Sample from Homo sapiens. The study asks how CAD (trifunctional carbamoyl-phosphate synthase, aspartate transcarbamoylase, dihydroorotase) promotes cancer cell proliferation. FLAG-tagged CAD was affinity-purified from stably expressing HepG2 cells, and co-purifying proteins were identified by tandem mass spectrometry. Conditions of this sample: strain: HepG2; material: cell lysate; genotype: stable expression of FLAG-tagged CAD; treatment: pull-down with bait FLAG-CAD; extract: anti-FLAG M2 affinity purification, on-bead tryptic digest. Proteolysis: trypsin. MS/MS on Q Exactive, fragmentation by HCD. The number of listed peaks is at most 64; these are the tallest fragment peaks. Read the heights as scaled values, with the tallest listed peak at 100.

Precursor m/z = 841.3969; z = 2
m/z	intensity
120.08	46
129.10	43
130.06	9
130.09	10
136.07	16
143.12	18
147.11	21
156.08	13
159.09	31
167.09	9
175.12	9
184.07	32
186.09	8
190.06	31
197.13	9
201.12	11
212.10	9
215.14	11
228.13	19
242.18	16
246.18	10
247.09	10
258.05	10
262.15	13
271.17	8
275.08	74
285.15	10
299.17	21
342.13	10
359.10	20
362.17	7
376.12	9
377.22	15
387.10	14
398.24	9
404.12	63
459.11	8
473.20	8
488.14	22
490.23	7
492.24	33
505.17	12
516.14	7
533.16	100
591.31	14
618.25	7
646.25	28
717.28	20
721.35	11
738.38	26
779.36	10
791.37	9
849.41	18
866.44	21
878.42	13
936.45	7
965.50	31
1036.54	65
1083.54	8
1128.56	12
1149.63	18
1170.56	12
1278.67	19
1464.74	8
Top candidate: (+57.02)-C(+57.02)GEEIAVQFVDMVK
Certainty: 0.90
Molecular formula: C72H116N18O24S2; Monoisotopic mass: 1680.7851 Da; Precursor mass error: -3.5 ppm; Intensity explained: 66%; Bond coverage: 13 of 13
Identified fragments: y1 at 147.11; y2 at 246.18; y3 at 377.22; y4 at 492.24; y5 at 591.31; y6 at 738.38; y7 at 866.44; y8 at 965.50; y9 at 1036.54; y10 at 1149.63; y11 at 1278.67; y13 at 1464.74; b2 at 275.08; b3 at 404.12; b4 at 533.16; b5 at 646.25; b6 at 717.28; y1-H2O at 129.10; y1-NH3 at 130.09; y7-NH3 at 849.41; a1 at 190.06; a2 at 247.09; a3 at 376.12; a4 at 505.17; a5 at 618.25; internal VQ at 228.13; internal AVQ at 299.17; internal FVD at 362.17; internal QFVD at 490.23; F immonium at 120.08